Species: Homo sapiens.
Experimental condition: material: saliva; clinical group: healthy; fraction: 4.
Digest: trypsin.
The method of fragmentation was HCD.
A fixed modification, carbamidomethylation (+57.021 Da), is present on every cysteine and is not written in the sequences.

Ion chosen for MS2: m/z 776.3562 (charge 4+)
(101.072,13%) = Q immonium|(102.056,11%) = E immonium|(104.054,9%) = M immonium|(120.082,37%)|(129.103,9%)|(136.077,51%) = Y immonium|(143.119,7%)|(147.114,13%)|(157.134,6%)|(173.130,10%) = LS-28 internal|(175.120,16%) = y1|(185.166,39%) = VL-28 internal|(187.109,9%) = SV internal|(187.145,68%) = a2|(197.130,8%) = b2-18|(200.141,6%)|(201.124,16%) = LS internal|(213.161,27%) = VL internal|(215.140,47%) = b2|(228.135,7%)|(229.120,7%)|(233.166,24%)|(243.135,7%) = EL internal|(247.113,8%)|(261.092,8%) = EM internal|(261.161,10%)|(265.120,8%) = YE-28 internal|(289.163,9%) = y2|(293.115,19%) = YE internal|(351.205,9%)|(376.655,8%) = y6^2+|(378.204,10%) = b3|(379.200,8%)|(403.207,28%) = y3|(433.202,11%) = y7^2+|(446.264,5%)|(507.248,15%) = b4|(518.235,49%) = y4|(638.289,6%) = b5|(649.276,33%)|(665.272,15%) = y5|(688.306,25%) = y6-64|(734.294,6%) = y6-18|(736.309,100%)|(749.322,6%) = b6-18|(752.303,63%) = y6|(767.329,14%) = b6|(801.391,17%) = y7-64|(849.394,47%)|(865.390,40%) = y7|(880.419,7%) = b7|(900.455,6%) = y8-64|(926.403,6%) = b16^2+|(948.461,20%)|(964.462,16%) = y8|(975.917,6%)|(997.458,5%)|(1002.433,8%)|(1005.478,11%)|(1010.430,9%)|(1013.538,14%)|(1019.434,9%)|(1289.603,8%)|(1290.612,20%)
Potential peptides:
1. TLYEMELSQMQSHASDTSVVLSM[+15.9949]DNNR - leaning, 80%
2. TLYEMELSQM[+15.9949]QSHASDTSVVLSMDNNR - doubtful, 15%
Protein's organism: Homo sapiens; Measured neutral mass: 3101.396 Da